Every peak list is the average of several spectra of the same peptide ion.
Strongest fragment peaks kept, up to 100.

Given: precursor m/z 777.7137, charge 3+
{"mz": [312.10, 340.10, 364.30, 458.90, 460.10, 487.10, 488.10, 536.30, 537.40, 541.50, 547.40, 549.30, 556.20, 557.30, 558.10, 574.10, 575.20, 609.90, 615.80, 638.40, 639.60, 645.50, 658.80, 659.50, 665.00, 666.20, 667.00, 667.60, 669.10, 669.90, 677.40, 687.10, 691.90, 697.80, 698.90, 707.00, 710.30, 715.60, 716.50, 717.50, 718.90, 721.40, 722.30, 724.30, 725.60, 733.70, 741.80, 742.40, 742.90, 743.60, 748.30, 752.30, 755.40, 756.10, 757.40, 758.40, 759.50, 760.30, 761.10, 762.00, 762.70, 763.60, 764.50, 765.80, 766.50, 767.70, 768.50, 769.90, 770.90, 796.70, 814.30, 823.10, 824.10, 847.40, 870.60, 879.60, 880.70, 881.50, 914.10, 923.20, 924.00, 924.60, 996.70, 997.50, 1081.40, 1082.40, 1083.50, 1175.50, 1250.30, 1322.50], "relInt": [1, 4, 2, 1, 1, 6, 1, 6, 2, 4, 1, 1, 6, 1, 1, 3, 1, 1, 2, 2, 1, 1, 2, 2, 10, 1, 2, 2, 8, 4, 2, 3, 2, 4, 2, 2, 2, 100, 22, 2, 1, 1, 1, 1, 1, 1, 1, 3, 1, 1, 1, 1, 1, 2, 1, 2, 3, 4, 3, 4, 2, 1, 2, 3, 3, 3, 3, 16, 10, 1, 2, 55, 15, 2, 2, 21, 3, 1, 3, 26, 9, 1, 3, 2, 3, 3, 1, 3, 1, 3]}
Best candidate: Q(pyro)EVFSLSQPGGHPHNWTAISR (near certain)
Calculated mass: 2330.1192 Da; Share of listed intensity explained: 55%; From protein: Nucleoporin NDC1 (Ndc1, Q6AXN4); Location: 348-368
Annotation:
| m/z | ion |
|---|---|
| 1081.40 | y9 |
| 667.00 | y12++ +GGH |
| 715.60 | y13++ +P |
| 823.10 | y15++ +SQ |
| 879.60 | y16++ +L |
| 923.20 | y17++ +S |
| 340.10 | b3 +Q(pyro)EV |
| 487.10 | b4 +F |
| 574.10 | b5 +S |
| 687.10 | b6 +L |
| 556.20 | b5-H2O |
| 669.10 | b6-H2O |
| 665.00 | y18+++ or b13-H2O++ |
| 488.10 | b4 M+1 |
| 557.30 | b5-H2O M+1 |
| 575.20 | b5 M+1 |
| 669.90 | b6-H2O M+1 |
| 1082.40 | y9 M+1 |

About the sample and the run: organism=Rattus norvegicus. Ion dissociation was performed by CID. Fragment m/z values are accurate only to about 0.5.